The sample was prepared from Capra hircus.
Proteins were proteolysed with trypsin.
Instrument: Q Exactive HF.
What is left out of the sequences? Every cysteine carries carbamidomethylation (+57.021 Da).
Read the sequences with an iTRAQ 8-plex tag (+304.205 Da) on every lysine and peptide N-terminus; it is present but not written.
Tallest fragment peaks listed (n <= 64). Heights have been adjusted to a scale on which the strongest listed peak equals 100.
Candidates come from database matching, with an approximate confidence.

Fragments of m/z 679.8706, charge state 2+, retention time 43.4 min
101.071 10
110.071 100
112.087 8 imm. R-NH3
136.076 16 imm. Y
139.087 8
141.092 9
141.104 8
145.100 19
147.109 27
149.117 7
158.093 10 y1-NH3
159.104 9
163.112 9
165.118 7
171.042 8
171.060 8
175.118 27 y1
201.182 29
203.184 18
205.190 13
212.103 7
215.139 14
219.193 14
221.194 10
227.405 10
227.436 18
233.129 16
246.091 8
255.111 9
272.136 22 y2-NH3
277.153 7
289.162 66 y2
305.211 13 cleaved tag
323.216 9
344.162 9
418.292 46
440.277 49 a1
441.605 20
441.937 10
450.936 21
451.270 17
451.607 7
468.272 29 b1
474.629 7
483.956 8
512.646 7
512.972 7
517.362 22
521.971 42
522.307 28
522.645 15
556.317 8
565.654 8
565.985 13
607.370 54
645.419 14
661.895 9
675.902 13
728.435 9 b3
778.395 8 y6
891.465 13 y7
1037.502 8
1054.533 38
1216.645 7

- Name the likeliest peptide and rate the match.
  1. YLFLNDNR (confidence 98%)

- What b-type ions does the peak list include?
  b1 and b3.